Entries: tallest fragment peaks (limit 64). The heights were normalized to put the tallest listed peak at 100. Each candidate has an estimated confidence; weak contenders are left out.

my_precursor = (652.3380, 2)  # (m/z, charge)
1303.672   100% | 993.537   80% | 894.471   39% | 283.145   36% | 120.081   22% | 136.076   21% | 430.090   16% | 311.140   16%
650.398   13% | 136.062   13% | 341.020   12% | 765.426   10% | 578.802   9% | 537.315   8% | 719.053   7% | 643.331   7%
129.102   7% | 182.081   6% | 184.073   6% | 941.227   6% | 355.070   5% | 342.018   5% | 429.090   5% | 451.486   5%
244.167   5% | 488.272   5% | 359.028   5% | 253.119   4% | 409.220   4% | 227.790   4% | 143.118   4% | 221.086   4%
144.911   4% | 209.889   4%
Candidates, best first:
1. FYVEDLKARY: very high, 99%
Modified residues: none
Precursor error: +0.5 ppm
Backbone bonds with an ion: 8 of 9
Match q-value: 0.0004
Residues the ladder does not order: A8-R9
Ions assigned: 120.08 is imm. F; 136.08 is imm. Y; 182.08 is y1; 283.15 is a2; 311.14 is b2; 409.22 is y3; 488.27 is y8-H2O²⁺; 537.32 is y4; 578.80 is y9²⁺; 643.33 is prec-H2O²⁺; 650.40 is y5; 765.43 is y6; 894.47 is y7; 993.54 is y8; 1303.67 is prec

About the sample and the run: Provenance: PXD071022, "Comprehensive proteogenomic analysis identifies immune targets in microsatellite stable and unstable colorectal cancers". The material is from Homo sapiens. Experimental condition: material: primary tumor tissue (colon); clinical group: colorectal adenocarcinoma; extract: HLA class I peptides (W6/32 immunoprecipitation). The peptides were measured without protease digestion. The data come from Orbitrap Ascend.